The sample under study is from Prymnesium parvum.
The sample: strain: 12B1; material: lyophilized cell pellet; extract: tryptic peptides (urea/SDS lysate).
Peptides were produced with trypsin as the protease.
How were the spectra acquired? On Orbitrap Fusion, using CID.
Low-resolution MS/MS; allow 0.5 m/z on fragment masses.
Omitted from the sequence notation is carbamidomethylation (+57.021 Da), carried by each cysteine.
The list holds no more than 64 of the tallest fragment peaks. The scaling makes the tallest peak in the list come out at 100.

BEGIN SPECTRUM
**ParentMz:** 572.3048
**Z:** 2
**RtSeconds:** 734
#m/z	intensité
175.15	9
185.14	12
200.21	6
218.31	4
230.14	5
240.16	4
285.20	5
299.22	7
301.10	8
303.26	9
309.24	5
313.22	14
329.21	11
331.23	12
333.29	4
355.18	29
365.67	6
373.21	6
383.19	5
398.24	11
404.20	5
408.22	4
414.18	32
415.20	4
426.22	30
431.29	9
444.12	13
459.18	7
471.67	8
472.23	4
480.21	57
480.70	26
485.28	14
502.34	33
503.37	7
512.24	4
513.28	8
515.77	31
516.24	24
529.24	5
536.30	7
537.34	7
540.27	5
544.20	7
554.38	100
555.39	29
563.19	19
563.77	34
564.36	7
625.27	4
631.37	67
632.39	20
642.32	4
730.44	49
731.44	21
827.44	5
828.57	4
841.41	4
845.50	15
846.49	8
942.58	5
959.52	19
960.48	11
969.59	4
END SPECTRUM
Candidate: IANDVEAQKR (confidence 99%)
Monoisotopic mass: 1142.6044 Da
Mass error: -8.2 ppm
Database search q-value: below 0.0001
Protein: Uncharacterized protein (AB1Y20_013463, A0AB34IIB7)
Residues: 246-255
Species: Prymnesium parvum
Observed mass: 1142.595 Da
Labelled peaks:
175.15,y1 +R
303.26,y2 +K
431.29,y3 +Q
502.34,y4 +A
631.37,y5 +E
730.44,y6 +V
845.50,y7 +D
959.52,y8 +N
480.21,y8++
515.77,y9++ +A
185.14,b2 +IA
299.22,b3 +N
414.18,b4 +D
513.28,b5 +V
642.32,b6 +E
841.41,b8 +AQ
969.59,b9 +K
285.20,y2-H2O
827.44,y7-H2O
625.27,b6-NH3
563.19,prec-H2O++
415.20,b4 isotope
503.37,y4 isotope
632.39,y5 isotope
731.44,y6 isotope
846.49,y7 isotope
960.48,y8 isotope